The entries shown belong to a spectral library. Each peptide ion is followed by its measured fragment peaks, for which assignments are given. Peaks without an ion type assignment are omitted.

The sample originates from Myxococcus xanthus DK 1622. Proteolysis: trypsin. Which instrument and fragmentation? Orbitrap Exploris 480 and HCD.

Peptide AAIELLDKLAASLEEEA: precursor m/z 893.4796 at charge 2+
256.166 28 b3
259.093 57 int. EE
330.129 37 y3-H2O
330.169 22 int. SLE
348.139 22 y3
356.220 15 int. IEL
370.126 19 int. EEE-H2O
385.210 60 b4
388.137 23 int. EEE
470.297 13 a5
477.182 16 y4
498.293 81 b5
589.846 39 b12-H2O^2
611.375 31 b6
646.386 16 b13-H2O^2
646.880 18 b13-NH3^2
659.284 14 y6-H2O
726.406 29 b7
854.497 25 b8
967.592 69 b9
1038.621 100 b10
1109.648 62 b11
1175.583 26 y11
1178.687 45 b12-H2O
1196.697 40 b12
1288.670 15 y12
1309.782 20 b13
1438.811 26 b14
1439.813 28 b14 iso1
1567.872 14 b15
Estimated confidence: secure, 99%

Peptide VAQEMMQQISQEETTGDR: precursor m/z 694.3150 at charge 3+
347.169 19 y3
448.218 22 y4
549.265 36 y5
559.257 24 b5
678.311 53 y6
690.293 18 b6
807.350 56 y7
935.407 35 y8
946.410 31 b8
1022.441 100 y9
1135.521 18 y10
Estimated confidence: secure, 99%